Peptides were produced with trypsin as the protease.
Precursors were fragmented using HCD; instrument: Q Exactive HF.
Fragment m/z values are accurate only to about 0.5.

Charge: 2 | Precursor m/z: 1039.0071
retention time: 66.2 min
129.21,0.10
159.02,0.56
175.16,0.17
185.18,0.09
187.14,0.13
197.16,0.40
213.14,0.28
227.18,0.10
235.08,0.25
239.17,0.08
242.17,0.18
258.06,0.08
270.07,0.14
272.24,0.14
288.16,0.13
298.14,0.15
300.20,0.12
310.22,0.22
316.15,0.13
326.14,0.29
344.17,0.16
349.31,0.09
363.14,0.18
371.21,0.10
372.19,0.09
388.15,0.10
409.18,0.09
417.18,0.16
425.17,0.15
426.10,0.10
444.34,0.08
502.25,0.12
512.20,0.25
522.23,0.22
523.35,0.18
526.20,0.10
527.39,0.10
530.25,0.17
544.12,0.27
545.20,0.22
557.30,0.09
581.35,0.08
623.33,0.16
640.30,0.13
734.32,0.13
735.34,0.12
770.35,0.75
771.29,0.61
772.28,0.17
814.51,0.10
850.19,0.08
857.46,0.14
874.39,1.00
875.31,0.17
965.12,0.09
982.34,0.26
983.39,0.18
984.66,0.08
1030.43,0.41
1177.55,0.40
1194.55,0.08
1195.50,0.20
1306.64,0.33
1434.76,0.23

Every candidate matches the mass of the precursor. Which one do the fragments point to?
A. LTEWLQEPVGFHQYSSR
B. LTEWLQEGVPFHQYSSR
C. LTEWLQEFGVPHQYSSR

Option: C; peptide: LTEWLQEFGVPHQYSSR.

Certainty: almost certain
Assignments:
y1	175.16
y3	349.31
y5	640.30
y7	874.39
y10	1177.55
y11	1306.64
y12	1434.76
b3	344.17
b4	530.25
y5-NH3	623.33
y7-NH3	857.46
b2-H2O	197.16
b3-H2O	326.14
a2	187.14
a3	316.15
a4	502.25
y4 or b4-H2O	512.20
imm W	159.02
y7 iso1	875.31